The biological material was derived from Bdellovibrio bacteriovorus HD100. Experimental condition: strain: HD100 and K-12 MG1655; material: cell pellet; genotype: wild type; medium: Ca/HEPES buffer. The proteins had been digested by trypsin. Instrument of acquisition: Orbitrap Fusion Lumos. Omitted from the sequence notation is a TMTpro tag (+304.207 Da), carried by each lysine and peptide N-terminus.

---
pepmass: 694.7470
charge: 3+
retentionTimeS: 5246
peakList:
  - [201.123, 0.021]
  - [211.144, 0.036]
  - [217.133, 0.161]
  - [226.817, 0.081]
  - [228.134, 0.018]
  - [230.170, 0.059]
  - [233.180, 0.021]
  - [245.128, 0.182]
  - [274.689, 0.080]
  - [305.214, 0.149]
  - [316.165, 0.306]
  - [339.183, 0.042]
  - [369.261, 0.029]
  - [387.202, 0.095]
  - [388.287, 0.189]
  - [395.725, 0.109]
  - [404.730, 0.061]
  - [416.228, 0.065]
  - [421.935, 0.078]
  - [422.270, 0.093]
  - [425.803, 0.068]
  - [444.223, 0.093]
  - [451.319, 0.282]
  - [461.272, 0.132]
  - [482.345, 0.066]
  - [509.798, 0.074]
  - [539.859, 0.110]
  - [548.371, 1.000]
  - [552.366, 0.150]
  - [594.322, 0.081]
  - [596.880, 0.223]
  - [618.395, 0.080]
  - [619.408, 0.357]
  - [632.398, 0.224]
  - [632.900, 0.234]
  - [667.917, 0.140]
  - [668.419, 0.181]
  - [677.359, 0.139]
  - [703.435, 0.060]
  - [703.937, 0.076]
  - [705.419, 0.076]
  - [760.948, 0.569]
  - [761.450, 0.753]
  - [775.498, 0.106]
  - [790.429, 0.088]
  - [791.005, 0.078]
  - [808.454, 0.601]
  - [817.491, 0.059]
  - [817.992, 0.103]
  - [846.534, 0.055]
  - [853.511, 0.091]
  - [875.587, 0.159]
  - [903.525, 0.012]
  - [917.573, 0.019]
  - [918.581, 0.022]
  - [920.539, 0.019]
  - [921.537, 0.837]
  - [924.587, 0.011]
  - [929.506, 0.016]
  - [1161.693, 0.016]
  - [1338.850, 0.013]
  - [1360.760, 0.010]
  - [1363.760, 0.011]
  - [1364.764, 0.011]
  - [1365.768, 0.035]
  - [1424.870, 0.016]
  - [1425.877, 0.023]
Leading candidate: MSATLLPFAAGVAPK, very strong
Mods: only the fixed ones
Calculated monoisotopic mass: 2081.2204 Da
Precursor mass error: -0.6 ppm
Bonds covered: 10 of 14
Taxon: Bdellovibrio bacteriovorus
Neutral mass: 2081.219 Da
Order not fixed by the main ion series: M1-A3, T4-L5, P7-F8
Explained peaks: 451.319 (y1), 548.371 (y2), 274.689 (y2^2), 619.408 (y3), 775.498 (y5), 846.534 (y6), 917.573 (y7), 1161.693 (y9), 594.322 (b3), 808.454 (b5), 921.537 (b6), 1364.764 (b11), 677.359 (b4-H2O), 903.525 (b6-H2O), 228.134 (internal-AGV), 316.165 (internal-PFA), 387.202 (internal-PFAA), 444.223 (internal-PFAAG), 305.214 (cleaved tag)